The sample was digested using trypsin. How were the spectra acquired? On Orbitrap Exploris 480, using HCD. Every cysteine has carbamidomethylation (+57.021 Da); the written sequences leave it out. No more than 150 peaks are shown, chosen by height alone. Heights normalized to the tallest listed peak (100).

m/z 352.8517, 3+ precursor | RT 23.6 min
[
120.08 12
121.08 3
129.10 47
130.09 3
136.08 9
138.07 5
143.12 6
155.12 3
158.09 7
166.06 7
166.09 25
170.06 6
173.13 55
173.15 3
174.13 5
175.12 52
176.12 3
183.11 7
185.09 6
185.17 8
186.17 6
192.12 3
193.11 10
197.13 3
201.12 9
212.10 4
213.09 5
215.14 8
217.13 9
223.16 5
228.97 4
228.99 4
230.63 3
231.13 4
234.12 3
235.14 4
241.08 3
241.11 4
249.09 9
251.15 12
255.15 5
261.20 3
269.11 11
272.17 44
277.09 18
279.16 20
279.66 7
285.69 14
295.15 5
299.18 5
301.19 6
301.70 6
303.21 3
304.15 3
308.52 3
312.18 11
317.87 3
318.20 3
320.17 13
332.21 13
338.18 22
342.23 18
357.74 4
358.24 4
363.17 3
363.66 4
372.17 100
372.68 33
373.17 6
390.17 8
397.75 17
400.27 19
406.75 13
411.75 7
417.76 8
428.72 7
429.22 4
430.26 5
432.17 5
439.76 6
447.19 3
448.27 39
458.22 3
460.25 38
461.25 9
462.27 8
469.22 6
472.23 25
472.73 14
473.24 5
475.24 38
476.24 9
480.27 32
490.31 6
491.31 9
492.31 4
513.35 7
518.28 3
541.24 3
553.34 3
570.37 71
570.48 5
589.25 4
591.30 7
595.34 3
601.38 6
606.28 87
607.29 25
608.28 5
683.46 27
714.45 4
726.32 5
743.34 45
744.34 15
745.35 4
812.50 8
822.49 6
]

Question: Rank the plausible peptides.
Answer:
#1 ISLHMYHR 0.99

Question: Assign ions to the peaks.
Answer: 136.08 (Imm-Y), 158.09 (y1-NH3), 173.13 (a2), 174.13 (a2 iso1), 175.12 (y1), 176.12 (y1 iso1), 183.11 (b2-H2O), 201.12 (b2), 217.13 (b4-H2O++), 295.15 (y2-NH3), 312.18 (y2), 320.17 (internal SLH-H2O), 338.18 (internal SLH), 363.66 (y5-NH3++), 372.17 (y5++), 372.68 (y5++ iso1), 373.17 (y5++ iso2), 428.72 (y6++), 429.22 (y6++ iso1), 432.17 (internal HMY), 469.22 (internal SLHM), 472.23 (y7++), 472.73 (y7++ iso1), 473.24 (y7++ iso2), 475.24 (y3), 476.24 (y3 iso1), 589.25 (y4-NH3), 606.28 (y4), 607.29 (y4 iso1), 743.34 (y5), 744.34 (y5 iso1), 745.35 (y5 iso2)
Further peaks fit a co-eluting peptide: VM(+15.99)EIGLKPR (3+), giving 272.17 (y2), 400.27 (y3), 513.35 (y4), 570.37 (y5), 683.46 (y6), 812.50 (y7)